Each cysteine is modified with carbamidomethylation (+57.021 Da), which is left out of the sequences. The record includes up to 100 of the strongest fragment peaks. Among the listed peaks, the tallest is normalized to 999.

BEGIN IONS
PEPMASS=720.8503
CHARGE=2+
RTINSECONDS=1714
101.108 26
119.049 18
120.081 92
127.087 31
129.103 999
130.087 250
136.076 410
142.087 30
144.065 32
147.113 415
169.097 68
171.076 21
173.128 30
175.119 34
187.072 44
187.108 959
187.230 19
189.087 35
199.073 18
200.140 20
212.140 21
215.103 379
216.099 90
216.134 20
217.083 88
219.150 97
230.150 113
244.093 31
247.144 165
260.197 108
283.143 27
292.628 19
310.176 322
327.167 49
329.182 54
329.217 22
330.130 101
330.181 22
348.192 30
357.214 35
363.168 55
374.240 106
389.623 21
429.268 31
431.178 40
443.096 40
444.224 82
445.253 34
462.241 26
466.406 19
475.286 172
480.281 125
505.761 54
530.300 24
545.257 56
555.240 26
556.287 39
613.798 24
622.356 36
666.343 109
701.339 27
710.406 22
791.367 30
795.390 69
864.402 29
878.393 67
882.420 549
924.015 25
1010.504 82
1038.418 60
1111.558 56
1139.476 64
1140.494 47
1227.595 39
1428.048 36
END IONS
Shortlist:
#1 DVDTKSEGEGLYK (prob. 99%)
Chemical formula: C61H97N15O25 | Precursor mass error: +5.6 ppm | Precursor neutral mass: 1439.686 Da | Residues whose order the peaks leave open: D1-V2, G8-E9, G10-L11
Ion assignments: 129.103 [y1-H2O]; 187.108 [a2]; 882.420 [y8]; 147.113 [y1]; 136.076 [imm Y]; 215.103 [b2]; 310.176 [y2]; 130.087 [y1-NH3]; 480.281 [y4]; 230.150 [int TK]; 666.343 [y6]; 330.130 [b3]; 217.083 [int DT]; 1010.504 [y9]; 795.390 [y7]; 1111.558 [y10]; 505.761 [y9++]; 187.072 [int EG]; 431.178 [b4]; 556.287 [y10++]; 189.087 [int DT-CO]; 244.093 [int GEG]; 864.402 [y8-H2O]; 101.108 [imm K]; 613.798 [y11++]; 212.140 [int TK-H2O]; 216.134 [int KS]; 199.073 [int DT-H2O]

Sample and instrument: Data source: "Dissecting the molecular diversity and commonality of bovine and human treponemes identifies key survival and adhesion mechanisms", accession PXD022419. Experimental condition: organism: Treponema sp. T19; material: cell pellet. Cleaved with trypsin. The data come from Q Exactive.